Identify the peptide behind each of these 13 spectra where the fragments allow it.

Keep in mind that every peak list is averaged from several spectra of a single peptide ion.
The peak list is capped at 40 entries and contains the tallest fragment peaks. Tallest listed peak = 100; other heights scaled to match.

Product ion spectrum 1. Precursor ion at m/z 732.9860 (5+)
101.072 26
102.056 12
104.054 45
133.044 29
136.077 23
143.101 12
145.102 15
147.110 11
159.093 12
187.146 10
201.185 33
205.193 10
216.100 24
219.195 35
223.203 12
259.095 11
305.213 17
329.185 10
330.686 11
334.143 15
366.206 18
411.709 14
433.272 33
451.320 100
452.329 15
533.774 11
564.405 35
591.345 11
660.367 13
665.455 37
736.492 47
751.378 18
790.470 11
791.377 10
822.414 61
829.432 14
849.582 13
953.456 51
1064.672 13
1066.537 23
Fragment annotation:
ion	m/z
y1 +K(+304.21)	451.320
y2 +L	564.405
y3 +T	665.455
y4 +A	736.492
y5 +I	849.582
y7 +SQ	1064.672
b1 +(+304.21)-Q	433.272
b3 +TG	591.345
b4 +C(+57.02)	751.378
b5 +A	822.414
b6 +M	953.456
b7 +L	1066.537
internal-SQ	216.100
internal-ISQ	329.185
internal-DFA	334.143
imm. Q	101.072
imm. E	102.056
imm. M	104.054
imm. C(cam)	133.044
tag ion	305.213
y1 13C	452.329
Interpretation: (+304.21)-QTGC(+57.02)AMLC(+57.02)AANVQEAQDFALISQIATLK(+304.21), 90%

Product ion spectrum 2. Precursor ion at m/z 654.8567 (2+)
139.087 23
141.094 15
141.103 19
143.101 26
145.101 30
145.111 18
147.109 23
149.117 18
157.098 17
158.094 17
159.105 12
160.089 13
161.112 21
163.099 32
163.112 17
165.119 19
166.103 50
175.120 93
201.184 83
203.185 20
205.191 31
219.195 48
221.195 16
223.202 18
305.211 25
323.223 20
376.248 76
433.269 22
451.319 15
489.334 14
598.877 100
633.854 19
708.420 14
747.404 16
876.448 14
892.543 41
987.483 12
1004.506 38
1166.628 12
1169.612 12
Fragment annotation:
ion	m/z
y1 +R	175.120
y7	747.404
y8 +E	876.448
b1 +(+304.21)-Q	433.269
y1-NH3	158.094
tag ion	305.211
Interpretation: (+304.21)-QESLAVSDR, 90%

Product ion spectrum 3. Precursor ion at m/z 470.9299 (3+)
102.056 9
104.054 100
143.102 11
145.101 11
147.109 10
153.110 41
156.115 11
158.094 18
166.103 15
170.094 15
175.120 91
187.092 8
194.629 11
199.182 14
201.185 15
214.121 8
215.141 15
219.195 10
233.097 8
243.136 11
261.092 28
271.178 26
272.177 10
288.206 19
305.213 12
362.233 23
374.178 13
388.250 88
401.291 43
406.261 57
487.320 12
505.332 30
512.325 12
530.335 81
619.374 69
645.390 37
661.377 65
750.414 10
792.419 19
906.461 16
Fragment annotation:
ion	m/z
y1 +R	175.120
y2 +I	288.206
y3 +L	401.291
y4 +E	530.335
y5 +M	661.377
y6 +M	792.419
y7 +N	906.461
b1 +(+304.21)-T	406.261
b2 +V	505.332
b3 +N	619.374
b4 +M	750.414
y1-NH3	158.094
y2-NH3	271.178
y4-H2O	512.325
b2-H2O	487.320
internal-VN	214.121
internal-EL-CO	215.141
internal-ME-CO	233.097
internal-EL	243.136
internal-ME	261.092
internal-MEL	374.178
imm. E	102.056
imm. M	104.054
tag ion	305.213
y2-NH3 13C	272.177
Interpretation: (+304.21)-TVNMMELIR, 99%

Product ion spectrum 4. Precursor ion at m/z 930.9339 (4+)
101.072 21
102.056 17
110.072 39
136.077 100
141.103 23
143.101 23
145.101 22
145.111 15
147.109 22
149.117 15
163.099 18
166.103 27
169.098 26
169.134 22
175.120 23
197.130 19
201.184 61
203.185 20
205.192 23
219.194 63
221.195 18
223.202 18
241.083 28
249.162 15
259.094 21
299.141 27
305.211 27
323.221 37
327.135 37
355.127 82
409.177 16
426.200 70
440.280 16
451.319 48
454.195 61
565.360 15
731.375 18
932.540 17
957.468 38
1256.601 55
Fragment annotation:
ion	m/z
y1 +R	175.120
y7	731.375
y9 +PE	957.468
y12 +PAM	1256.601
internal-VYY	426.200
imm. E	102.056
imm. H	110.072
imm. Y	136.077
tag ion	305.211
Interpretation: (+304.21)-Q(-17.03)ENVYYYITTLNEN(+0.98)YHMPAMPEGAEEGIR, 20%; (+304.21)-Q(-17.03)EN(+0.98)VYYYITTLNENYHMPAMPEGAEEGIR, 20%; (+304.21)-Q(-17.03)ENVYYYITTLN(+0.98)ENYHMPAMPEGAEEGIR, 20%; none of these, 40%

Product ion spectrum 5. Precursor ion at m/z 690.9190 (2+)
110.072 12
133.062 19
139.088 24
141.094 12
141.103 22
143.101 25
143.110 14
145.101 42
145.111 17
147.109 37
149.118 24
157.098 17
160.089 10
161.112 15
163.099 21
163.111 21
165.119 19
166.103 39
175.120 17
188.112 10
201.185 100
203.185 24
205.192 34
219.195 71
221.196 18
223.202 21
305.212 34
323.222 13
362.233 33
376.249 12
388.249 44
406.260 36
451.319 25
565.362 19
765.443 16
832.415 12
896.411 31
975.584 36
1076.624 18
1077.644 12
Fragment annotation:
ion	m/z
y1 +K(+304.21)	451.319
y3 +GG	565.362
y5 +AE	765.443
y7 +PI	975.584
b1 +(+304.21)-T	406.260
tag ion	305.212
Interpretation: (+304.21)-TPIAEGGK(+304.21), 90%

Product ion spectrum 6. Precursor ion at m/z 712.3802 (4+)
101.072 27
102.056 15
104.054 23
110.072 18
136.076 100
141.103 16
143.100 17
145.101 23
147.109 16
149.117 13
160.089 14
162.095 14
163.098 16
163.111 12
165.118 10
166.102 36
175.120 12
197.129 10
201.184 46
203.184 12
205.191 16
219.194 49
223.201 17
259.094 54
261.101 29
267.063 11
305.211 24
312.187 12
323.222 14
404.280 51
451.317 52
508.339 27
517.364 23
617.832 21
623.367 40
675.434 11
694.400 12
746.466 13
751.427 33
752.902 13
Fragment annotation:
ion	m/z
y1 +K(+304.21)	451.317
y2 +G	508.339
y3 +N(+0.98)	623.367
y3 2+	312.187
y4 +A	694.400
y5 +G	751.427
b1 +(+304.21)-V	404.280
b2 +I	517.364
b4 +GT	675.434
b5 +A	746.466
imm. Q	101.072
imm. E	102.056
imm. Y	136.076
tag ion	305.211
Interpretation: (+304.21)-VIGTATSENGAQAISDYLGAN(+0.98)GK(+304.21), 90%

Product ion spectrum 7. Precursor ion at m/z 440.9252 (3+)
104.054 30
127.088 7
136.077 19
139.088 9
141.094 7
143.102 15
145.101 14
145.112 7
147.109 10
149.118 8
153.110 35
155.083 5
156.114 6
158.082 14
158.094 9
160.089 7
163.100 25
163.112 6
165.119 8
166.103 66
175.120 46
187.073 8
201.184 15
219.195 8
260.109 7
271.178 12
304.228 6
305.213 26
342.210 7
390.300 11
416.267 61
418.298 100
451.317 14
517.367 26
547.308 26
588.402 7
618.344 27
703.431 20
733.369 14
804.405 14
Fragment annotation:
ion	m/z
y1 +R	175.120
y4 +GAL	416.267
y5 +M	547.308
y6 +A	618.344
y7 +D	733.369
y8 +A	804.405
b1 +(+304.21)-I	418.298
b2 +V	517.367
b3 +A	588.402
b4 +D	703.431
y1-NH3	158.094
y2-NH3	271.178
y3-NH3	342.210
a1	390.300
internal-AD	187.073
internal-AMG	260.109
imm. M	104.054
tag ion	305.213
Interpretation: (+304.21)-IVADAMGALR, 99%

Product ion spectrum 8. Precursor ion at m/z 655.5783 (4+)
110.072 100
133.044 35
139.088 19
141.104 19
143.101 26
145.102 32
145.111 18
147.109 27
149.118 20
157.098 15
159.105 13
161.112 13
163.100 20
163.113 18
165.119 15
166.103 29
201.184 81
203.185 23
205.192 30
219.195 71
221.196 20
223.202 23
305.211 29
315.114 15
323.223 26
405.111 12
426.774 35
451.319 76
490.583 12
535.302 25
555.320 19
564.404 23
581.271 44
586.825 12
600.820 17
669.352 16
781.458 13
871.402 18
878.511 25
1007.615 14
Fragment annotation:
ion	m/z
y1 +K(+304.21)	451.319
y2 +L	564.404
y4 +GC(+57.02)	781.458
y5 +P	878.511
b2 2+ +(+304.21)-K(+304.21)D	426.774
b4 2+ +GC(+57.02)	535.302
b5 2+ +M	600.820
b6 2+ +H	669.352
b9 2+ +C(+57.02)ED	871.402
b9 3+	581.271
internal-PGC(+57.02)	315.114
internal-C(+57.02)ED	405.111
imm. H	110.072
imm. C(cam)	133.044
tag ion	305.211
Interpretation: (+304.21)-K(+304.21)DGC(+57.02)MHC(+57.02)EDPGC(+57.02)LK(+304.21), 99%

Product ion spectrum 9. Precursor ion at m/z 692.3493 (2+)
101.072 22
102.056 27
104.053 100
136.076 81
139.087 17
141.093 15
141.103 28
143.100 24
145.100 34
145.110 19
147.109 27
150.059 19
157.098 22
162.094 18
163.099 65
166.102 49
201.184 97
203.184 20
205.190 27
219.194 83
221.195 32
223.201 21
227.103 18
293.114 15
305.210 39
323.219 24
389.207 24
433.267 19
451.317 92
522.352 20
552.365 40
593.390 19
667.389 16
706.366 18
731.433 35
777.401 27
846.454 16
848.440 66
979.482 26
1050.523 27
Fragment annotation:
ion	m/z
y1 +M	150.059
b1 +(+304.21)-Q	433.267
b4 +GTD	706.366
b5 +A	777.401
b6 +A	848.440
b7 +M	979.482
b8 +A	1050.523
imm. Q	101.072
imm. M	104.053
tag ion	305.210
Interpretation: (+304.21)-QGTDAAMALAM, 99%

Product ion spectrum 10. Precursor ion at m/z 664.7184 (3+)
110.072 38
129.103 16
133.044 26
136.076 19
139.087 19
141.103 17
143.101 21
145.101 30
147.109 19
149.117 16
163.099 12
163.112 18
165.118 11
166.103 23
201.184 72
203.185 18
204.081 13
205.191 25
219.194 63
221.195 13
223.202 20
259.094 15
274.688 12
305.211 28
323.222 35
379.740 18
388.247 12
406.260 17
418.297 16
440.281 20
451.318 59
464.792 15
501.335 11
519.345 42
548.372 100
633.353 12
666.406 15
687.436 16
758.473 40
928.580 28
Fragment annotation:
ion	m/z
y1 +K(+304.21)	451.318
y2 +P	548.372
y2 2+	274.688
b1 +(+304.21)-T	406.260
b2 +I	519.345
b4 +PA	687.436
b5 +A	758.473
b7 +LG	928.580
b2-H2O	501.335
imm. C(cam)	133.044
tag ion	305.211
Interpretation: (+304.21)-TIPAALGVC(+57.02)AADPK(+304.21), 99%

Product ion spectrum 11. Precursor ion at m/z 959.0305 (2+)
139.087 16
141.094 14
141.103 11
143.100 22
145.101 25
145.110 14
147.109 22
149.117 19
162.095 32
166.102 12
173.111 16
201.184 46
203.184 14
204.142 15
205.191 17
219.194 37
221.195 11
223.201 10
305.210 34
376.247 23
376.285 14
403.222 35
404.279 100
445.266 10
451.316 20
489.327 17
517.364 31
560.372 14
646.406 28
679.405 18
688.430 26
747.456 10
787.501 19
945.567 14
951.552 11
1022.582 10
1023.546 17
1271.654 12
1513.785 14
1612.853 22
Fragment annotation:
ion	m/z
y1 +K(+304.21)	451.316
y4 +GGN	679.405
y8	1023.546
y10 +TF	1271.654
y12 +IE	1513.785
b1 +(+304.21)-V	404.279
b2 +I	517.364
b3 +E	646.406
b4 +T	747.456
b6 +FG	951.552
b7 +A	1022.582
a1	376.285
tag ion	305.210
Interpretation: (+304.21)-VIETFGASEGGNK(+304.21), 99%

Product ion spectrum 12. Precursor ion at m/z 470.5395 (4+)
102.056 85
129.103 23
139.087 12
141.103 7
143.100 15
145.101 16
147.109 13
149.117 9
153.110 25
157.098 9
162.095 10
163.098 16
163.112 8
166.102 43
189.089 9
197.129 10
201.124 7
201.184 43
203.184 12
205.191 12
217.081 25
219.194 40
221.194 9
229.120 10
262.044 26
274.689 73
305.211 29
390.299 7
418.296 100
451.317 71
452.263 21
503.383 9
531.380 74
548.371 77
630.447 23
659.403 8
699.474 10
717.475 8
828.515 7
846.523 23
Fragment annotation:
ion	m/z
y1 +K(+304.21)	451.317
y2 +P	548.371
y2 2+	274.689
b1 +(+304.21)-L	418.296
b2 +L	531.380
b3 +V	630.447
b4 +S	717.475
b5 +E	846.523
y3-H2O	659.403
b4-H2O	699.474
b5-H2O	828.515
a1	390.299
a2	503.383
internal-GV-CO	129.103
internal-GV	157.098
internal-SE-CO	189.089
internal-LS	201.124
internal-SE	217.081
internal-VE	229.120
imm. E	102.056
tag ion	305.211
Interpretation: (+304.21)-LLVSELSGVEPK(+304.21), 99%

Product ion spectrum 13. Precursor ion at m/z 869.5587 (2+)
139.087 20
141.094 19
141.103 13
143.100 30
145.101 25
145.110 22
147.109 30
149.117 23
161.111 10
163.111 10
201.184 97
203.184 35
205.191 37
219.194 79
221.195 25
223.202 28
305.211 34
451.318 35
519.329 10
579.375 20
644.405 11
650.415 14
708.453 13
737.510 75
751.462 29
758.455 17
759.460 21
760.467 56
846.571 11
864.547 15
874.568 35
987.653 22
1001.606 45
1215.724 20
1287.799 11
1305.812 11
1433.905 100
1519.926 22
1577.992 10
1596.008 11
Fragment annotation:
ion	m/z
y1 +K(+304.21)	451.318
y3 +GA	579.375
y4 +A	650.415
y5 +T	751.462
y6 +I	864.547
y7 +H	1001.606
b1 +(+304.21)-K(+304.21)	737.510
b2 +H	874.568
b3 +I	987.653
b7	1287.799
b7 2+	644.405
a2	846.571
tag ion	305.211
Interpretation: (+304.21)-K(+304.21)HITAGAK(+304.21), 99%

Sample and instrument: The sample was taken from Escherichia coli. Fragmentation method: HCD.